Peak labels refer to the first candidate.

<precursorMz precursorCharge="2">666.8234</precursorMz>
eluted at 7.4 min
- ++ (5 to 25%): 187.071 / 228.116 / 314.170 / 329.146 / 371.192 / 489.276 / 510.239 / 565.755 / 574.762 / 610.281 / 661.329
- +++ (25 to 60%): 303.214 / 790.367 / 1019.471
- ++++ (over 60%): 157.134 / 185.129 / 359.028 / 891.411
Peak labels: [(185.13, "b(2)"), (891.41, "y(8)"), (157.13, "a(2)"), (1019.47, "y(10)"), (303.21, "y(2)"), (790.37, "y(7)"), (610.28, "y(12)^2+"), (510.24, "y(10)^2+"), (565.76, "y(11)-H2O^2+"), (661.33, "y(6)"), (314.17, "b(3)"), (574.76, "y(11)^2+"), (329.15, "int(AEGA)"), (489.28, "y(4)"), (187.07, "int(EG)"), (371.19, "b(4)")]
Putative IDs:
1. LAEGATEGDADRK | 0.99
Formula: C53H89N17O23
Calculated monoisotopic mass: 1331.6317 Da
Mass error: +0.4 ppm
Backbone bonds with an ion: 9 of 12
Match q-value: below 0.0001
Protein's organism: Myxococcus xanthus
Neutral mass: 1331.632 Da
Order taken from the database: G8-D9, A10-D11, R12-K13

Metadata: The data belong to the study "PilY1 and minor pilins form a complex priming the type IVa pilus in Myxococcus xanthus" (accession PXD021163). The biological source of the sample is Myxococcus xanthus DK 1622. Conditions of this sample: strain: DK1622 derivative. The digestion used trypsin. Recorded on Q Exactive.